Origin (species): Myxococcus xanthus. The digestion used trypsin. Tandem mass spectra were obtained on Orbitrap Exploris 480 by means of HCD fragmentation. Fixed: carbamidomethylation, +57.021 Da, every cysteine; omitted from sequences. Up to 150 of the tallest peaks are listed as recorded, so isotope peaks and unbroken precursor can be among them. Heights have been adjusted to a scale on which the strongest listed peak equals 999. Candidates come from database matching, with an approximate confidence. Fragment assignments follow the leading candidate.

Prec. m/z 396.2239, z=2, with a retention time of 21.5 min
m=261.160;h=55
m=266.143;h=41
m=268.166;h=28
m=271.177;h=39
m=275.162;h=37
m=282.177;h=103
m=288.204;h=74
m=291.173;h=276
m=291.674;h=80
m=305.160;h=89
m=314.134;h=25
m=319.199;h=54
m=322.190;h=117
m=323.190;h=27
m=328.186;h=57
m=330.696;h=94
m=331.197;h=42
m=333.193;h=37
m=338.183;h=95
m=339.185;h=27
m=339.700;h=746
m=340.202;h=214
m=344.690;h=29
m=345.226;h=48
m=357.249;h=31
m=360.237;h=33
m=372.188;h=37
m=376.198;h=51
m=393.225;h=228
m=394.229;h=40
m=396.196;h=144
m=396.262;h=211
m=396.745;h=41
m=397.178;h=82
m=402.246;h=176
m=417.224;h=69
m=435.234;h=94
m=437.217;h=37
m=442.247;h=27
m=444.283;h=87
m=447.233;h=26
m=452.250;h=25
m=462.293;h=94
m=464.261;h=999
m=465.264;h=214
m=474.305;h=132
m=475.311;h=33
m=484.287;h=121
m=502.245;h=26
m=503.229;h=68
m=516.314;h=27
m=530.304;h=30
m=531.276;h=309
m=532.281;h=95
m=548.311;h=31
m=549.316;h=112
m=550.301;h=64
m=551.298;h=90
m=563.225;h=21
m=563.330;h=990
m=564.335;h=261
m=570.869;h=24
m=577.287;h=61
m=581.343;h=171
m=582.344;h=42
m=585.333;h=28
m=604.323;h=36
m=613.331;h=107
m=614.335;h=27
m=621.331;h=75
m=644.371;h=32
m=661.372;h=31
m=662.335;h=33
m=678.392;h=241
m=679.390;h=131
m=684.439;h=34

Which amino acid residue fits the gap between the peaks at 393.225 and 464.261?
The residue matching the gap of 71.036 is alanine (A), residue mass 71.037.

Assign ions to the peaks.
322.19 is y2 +FR, 393.23 is y3 +A, 464.26 is y4 +A, 563.33 is y5 +V, 328.19 is b3 +DLV, 305.16 is y2-NH3, 376.20 is y3-NH3, 447.23 is y4-NH3, 452.25 is b5-H2O, 323.19 is y2 isotope, 394.23 is y3 isotope, 465.26 is y4 isotope, 564.34 is y5 isotope

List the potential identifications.
1. DLVAAFR | 95%